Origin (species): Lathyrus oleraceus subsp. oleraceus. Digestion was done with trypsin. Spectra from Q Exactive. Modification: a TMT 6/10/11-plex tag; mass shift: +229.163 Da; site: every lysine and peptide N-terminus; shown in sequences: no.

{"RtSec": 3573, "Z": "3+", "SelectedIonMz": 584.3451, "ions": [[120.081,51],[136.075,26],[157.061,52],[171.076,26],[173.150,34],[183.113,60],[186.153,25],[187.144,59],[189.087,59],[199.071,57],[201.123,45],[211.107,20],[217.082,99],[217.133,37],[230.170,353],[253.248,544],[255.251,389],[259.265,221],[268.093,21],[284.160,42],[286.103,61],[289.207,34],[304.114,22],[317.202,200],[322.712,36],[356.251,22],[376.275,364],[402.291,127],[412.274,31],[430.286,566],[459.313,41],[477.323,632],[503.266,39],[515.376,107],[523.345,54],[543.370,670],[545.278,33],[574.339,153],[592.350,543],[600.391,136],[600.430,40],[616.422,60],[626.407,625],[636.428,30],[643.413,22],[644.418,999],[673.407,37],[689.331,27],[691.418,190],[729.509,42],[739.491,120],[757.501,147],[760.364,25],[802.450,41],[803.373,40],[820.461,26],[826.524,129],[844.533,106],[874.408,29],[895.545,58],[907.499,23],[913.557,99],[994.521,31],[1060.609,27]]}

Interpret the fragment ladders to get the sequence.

The neutral mass of the precursor (m/z 584.3451, 3+) is 1750.013 Da.

Series: y; read from: C-terminus; start: water plus a proton (19.018):
y1 376.275: +357.257 = K(+229.16)
y2 477.323: +101.048 = T
y3 592.350: +115.027 = D
y4 691.418: +99.068 = V
y5 820.461: +129.043 = E
y6 907.499: +87.038 = S
y7 994.521: +87.022 = S
Going from the last y ion to the whole peptide (MH+): 756.50 = a gap (residues unknown)

b series, read from the N-terminus, beginning at a proton (1.007):
b1 317.202: +316.195 = S with the terminal +229.16
b2 430.286: +113.084 = L/I
b3 543.370: +113.084 = L/I
b4 644.418: +101.048 = T
b5 757.501: +113.083 = L/I
b6 844.533: +87.032 = S
b8 1060.609: +216.076 = a gap that may be C + L/I, or D + T, or E + S (this step gives no order)

The assignment is SLITISSEVDTK, and calculation gives its mass as 1750.013 Da. The steps do not tell L from I, so the letters chosen there are not shown by the ladders.

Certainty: 0.99
Assignments:
ion	m/z
y1 +K	376.275
y2 +T	477.323
y3 +D	592.350
y4 +V	691.418
y5 +E	820.461
y6 +S	907.499
y7 +S	994.521
b1 +S	317.202
b2 +L	430.286
b3 +I	543.370
b4 +T	644.418
b5 +I	757.501
b6 +S	844.533
b8 +SE	1060.609
y2-H2O	459.313
y3-H2O	574.339
y4-H2O	673.407
y5-H2O	802.450
b2-H2O	412.274
b4-H2O	626.407
b5-H2O	739.491
b6-H2O	826.524
b7-H2O	913.557
a1	289.207
a2	402.291
a3	515.376
a4	616.422
a5	729.509
internal IS-H2O	183.113
internal SE-CO	189.087
internal SE-H2O	199.071
internal IS	201.123
internal SE	217.082
internal SSE-H2O	286.103
internal SSE	304.114
whole tag	230.170